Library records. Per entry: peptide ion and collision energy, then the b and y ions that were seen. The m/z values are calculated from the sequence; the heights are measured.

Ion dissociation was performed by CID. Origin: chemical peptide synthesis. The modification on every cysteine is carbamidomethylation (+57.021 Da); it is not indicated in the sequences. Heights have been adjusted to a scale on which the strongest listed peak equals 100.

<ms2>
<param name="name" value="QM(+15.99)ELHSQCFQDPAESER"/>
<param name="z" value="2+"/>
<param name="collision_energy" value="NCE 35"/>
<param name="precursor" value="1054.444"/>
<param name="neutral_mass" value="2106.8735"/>
<mzs>391.194 688.326 795.834 803.353 852.376 916.897 931.412 990.415 1078.480 1238.511 1366.569 1420.562 1453.601 1590.660</mzs>
<intensities>5 100 6 8 5 2 3 3 3 6 2 12 9 3</intensities>
<assignment>"y3" "y6" "y13^2+" "y7" "y14^2+" "y15^2+" "y8" "y16^2+" "y9" "y10" "y11" "b11" "y12" "y13"</assignment>
</ms2>

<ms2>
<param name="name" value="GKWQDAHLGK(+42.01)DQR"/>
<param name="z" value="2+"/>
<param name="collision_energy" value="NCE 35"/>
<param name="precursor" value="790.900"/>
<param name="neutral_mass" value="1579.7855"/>
<mzs>303.178 343.666 372.203 412.196 418.204 448.241 500.262 541.273 588.310 605.302 615.289 639.815 645.331 686.326 698.342 703.844 758.416 762.389 823.385 895.474 936.469 966.512 993.490 1081.538 1163.596 1209.597 1278.623 1395.676 1406.681</mzs>
<intensities>78 1 6 1 6 1 6 2 6 5 37 1 77 11 83 2 43 3 23 48 50 77 6 31 12 14 100 4 4</intensities>
<assignment>"y2" "b6^2+" "b3" "b7^2+" "y3" "y7^2+" "b4" "y9^2+" "y4" "y10^2+" "b5" "b11^2+" "y5" "b6" "y11^2+" "b12^2+" "y6" "y12^2+" "b7" "y7" "b8" "y8" "b9" "y9" "b10" "y10" "b11" "y11" "b12"</assignment>
</ms2>

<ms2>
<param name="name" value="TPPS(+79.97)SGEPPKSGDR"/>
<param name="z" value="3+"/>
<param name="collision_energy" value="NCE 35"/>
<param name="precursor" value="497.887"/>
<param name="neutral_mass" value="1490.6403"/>
<mzs>175.119 199.108 330.177 347.167 378.704 434.199 443.225 463.159 471.736 550.191 562.294 573.247 598.751 601.758 607.212 647.277 659.347 695.804 736.255 756.400</mzs>
<intensities>5 12 2 2 77 5 5 5 23 5 5 2 59 3 8 100 6 3 8 5</intensities>
<assignment>"y1" "b2" "y6^2+" "y3" "y7^2+" "y4" "y8^2+" "b4" "y9^2+" "b5" "y5" "b11^2+" "y11^2+" "b12^2+" "b6" "y12^2+" "y6" "y13^2+" "b7" "y7"</assignment>
</ms2>

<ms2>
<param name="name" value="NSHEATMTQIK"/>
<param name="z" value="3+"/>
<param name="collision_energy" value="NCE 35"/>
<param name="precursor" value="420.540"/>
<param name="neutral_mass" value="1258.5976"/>
<mzs>245.155 260.197 270.114 310.675 320.638 339.141 361.199 386.158 388.255 396.718 436.682 489.303 500.711 529.769 539.221 557.253 573.285 620.344 640.269 721.391</mzs>
<intensities>12 8 8 40 32 20 16 24 16 4 8 100 8 8 12 8 28 68 24 8</intensities>
<assignment>"y4^2+" "y2" "b5^2+" "y5^2+" "b6^2+" "b3" "y6^2+" "b7^2+" "y3" "y7^2+" "b8^2+" "y4" "b9^2+" "y9^2+" "b5" "b10^2+" "y10^2+" "y5" "b6" "y6"</assignment>
</ms2>

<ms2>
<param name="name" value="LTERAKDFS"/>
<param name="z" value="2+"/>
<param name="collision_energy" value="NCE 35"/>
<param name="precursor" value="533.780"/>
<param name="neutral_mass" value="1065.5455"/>
<mzs>215.139 253.118 350.211 362.193 368.145 407.725 477.238 481.259 496.240 500.283 567.277 571.320 699.415 723.378 814.442 961.510</mzs>
<intensities>20 43 17 4 7 20 2 100 11 13 9 15 76 9 70 2</intensities>
<assignment>"b2" "y2" "b6^2+" "y6^2+" "y3" "b7^2+" "y8^2+" "b8^2+" "y4" "b4" "y5" "b5" "b6" "y6" "b7" "b8"</assignment>
</ms2>

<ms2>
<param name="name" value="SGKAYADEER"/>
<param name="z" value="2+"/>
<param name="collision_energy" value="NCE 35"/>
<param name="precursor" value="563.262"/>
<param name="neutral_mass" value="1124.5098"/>
<mzs>175.119 273.156 304.162 310.138 344.193 347.164 391.669 411.685 427.188 433.204 476.206 491.235 507.256 519.746 548.231 578.293 619.268 693.320 782.332 822.363 853.369 951.405 981.464</mzs>
<intensities>8 11 24 2 31 2 2 2 3 32 8 63 24 15 52 8 57 19 100 16 87 12 1</intensities>
<assignment>"y1" "b3" "y2" "y5^2+" "b4" "b7^2+" "y6^2+" "b8^2+" "y7^2+" "y3" "b9^2+" "y8^2+" "b5" "y9^2+" "y4" "b6" "y5" "b7" "y6" "b8" "y7" "b9" "y8"</assignment>
</ms2>

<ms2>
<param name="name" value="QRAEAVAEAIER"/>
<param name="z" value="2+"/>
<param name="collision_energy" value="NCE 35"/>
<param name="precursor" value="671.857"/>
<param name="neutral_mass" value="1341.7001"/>
<mzs>285.167 304.162 356.204 417.246 428.220 463.738 485.247 488.283 556.284 607.828 617.325 655.352 688.362 726.389 787.431 855.432 858.468 926.469 987.511 1039.553 1058.548 1168.596</mzs>
<intensities>15 4 4 7 7 4 30 100 26 19 15 22 48 15 33 74 85 33 26 22 81 52</intensities>
<assignment>"b2" "y2" "b3" "y3" "b8^2+" "b9^2+" "b4" "y4" "b5" "y11^2+" "y5" "b6" "y6" "b7" "y7" "b8" "y8" "b9" "y9" "b10" "y10" "b11"</assignment>
</ms2>

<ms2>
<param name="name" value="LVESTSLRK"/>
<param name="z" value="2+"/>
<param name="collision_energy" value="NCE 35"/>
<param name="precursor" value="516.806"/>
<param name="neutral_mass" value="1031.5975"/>
<mzs>147.113 213.160 303.214 342.202 346.208 410.730 416.298 429.234 443.753 460.264 503.330 604.378 617.314 691.410 730.398 820.452 886.499 919.521</mzs>
<intensities>2 33 6 10 8 77 15 5 12 40 25 18 3 59 6 100 13 3</intensities>
<assignment>"y1" "b2" "y2" "b3" "y6^2+" "y7^2+" "y3" "b4" "b8^2+" "y8^2+" "y4" "y5" "b6" "y6" "b7" "y7" "b8" "y8"</assignment>
</ms2>